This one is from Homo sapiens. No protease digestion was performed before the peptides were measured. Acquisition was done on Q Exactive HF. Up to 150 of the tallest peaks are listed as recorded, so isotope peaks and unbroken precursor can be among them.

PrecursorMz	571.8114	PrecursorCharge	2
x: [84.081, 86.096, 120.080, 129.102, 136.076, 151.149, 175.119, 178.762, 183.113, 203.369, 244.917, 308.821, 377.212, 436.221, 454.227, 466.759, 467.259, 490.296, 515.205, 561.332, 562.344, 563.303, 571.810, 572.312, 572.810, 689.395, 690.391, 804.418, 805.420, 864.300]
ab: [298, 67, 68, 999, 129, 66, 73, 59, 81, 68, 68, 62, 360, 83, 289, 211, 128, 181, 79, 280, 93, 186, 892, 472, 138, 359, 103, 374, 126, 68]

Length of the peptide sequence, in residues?
A total of 10 residues.

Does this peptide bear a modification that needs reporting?
Yes, it is modified: cyclisation to pyroglutamate on the N-terminus.

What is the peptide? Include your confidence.
  [-17.0265]-QVKDQAITTR (confidence 99%)

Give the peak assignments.
571.810 = p²⁺; 572.312 = p²⁺ M+1; 804.418 = y7; 377.212 = y3; 689.395 = y6; 84.081 = Imm-K-NH3; 454.227 = b4; 561.332 = y5; 466.759 = y8²⁺; 490.296 = y4; 572.810 = p²⁺ M+2; 467.259 = y8²⁺ M+1; 805.420 = y7 M+1; 436.221 = b4-H2O; 183.113 = a2; 175.119 = y1; 86.096 = Imm-L/I

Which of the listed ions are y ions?
y1, y3, y4, y5, y6, y7 and y8.

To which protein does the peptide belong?
Macrophage-expressed gene 1 protein (MPEG1, Q2M385), residues 140 to 149.